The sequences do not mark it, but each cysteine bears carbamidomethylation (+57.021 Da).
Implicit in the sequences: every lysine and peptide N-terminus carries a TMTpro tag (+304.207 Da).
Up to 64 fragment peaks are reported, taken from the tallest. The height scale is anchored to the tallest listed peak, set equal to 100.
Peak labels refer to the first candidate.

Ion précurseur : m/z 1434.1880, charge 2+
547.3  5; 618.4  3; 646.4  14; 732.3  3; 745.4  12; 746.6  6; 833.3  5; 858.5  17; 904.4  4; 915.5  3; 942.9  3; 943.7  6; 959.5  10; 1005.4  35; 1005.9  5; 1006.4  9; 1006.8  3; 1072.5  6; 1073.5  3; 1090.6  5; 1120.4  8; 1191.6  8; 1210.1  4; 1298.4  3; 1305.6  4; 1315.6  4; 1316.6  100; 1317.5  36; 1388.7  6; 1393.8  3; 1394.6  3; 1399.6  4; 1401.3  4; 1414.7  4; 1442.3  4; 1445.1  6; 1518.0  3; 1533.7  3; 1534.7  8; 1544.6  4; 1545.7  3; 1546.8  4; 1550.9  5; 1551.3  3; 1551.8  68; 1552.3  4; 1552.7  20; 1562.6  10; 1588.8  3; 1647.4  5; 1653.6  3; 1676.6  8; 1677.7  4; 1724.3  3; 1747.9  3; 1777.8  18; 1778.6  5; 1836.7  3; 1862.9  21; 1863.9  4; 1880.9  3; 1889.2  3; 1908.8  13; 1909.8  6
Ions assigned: y5 (732.3), y6 +T (833.3), y7 +A (904.4), y8 +T (1005.4), y9 +D (1120.4), y11 +PV (1316.6), y13 +MD (1562.6), y14 +N (1676.6), y15 +T (1777.8), y16 +M (1908.8), b2 +NQ (547.3), b3 +V (646.4), b4 +V (745.4), b5 +L (858.5), b6 +T (959.5), b7 +M (1090.6), b8 +T (1191.6), b9 +N (1305.6), b11 +MD (1551.8), b13 +PV (1747.9), b14 +D (1862.9), y12-NH3 (1414.7), y13-H2O (1544.6), b7-H2O (1072.5), b11-H2O (1533.7), b11-NH3 (1534.7), a3 (618.4), b4 iso1 (746.6), y11 iso1 (1317.5), y13-H2O iso1 (1545.7), y14 iso1 (1677.7), y15 iso1 (1778.6), b14 iso1 (1863.9), y16 iso1 (1909.8)
Call: NQVVLTMTNMDPVDTATYYCAR, 99%
Modifications: only the fixed ones
Theoretical neutral mass: 2866.3624 Da
Precursor mass error: -0.3 ppm
Explained intensity: 78%
Cleavages seen: 14 of 21
Stretches of unproven order: N1-Q2, M10-D11, P12-V13, Y18-R22

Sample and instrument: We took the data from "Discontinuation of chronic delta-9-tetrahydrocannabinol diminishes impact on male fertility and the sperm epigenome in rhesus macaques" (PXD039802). The sample analysed here came from Macaca mulatta. Sample details: run type: fraction series; material: seminal fluid; mixed conditions: pre-THC, moderate THC, heavy THC and post-discontinuation samples plus pooled reference. Digestion: trypsin. Analysis was carried out on Orbitrap Fusion. Low-resolution MS/MS; allow 0.5 m/z on fragment masses.